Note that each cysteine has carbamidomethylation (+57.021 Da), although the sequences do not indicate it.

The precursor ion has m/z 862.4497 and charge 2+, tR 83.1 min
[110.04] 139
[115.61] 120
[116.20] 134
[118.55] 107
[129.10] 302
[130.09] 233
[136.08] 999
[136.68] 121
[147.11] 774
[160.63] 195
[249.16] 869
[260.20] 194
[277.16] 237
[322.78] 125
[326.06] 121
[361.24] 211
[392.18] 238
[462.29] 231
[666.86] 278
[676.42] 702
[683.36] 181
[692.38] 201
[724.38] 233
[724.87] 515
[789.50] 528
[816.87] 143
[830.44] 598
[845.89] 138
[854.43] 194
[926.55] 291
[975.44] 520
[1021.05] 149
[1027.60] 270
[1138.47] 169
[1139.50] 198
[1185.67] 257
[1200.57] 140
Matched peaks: 129.10 y1-H2O | 130.09 y1-NH3 | 136.08 imm. Y | 147.11 y1 | 249.16 a2 | 260.20 y2 | 277.16 b2 | 361.24 y3 | 392.18 b3 | 462.29 y4 | 666.86 y12²⁺ | 676.42 y6 | 692.38 y13-CH4SO²⁺ | 724.38 y13²⁺ | 789.50 y7 | 830.44 precursor-CH4SO²⁺ | 926.55 y8 | 1027.60 y9 | 1185.67 y11
Top candidate: YLDM[+15.9949]GTTHITLTTLK
Chance of being right: 99%
Molecular formula: C76H126N18O25S | Monoisotopic mass: 1722.8862 Da | Precursor error: -0.8 ppm | Explained intensity: 69% | Backbone bonds with an ion: 11 of 14 | From protein: Leucine-rich repeat-containing protein 37B (LRRC37B, Q96QE4) | Location: 682-696 | Organism: Homo sapiens | Observed mass: 1722.885 Da

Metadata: The sample material stems from Homo sapiens. The sample: material: ejaculated spermatozoa. Peptides were produced with trypsin as the protease. For these spectra the fragmentation method was HCD.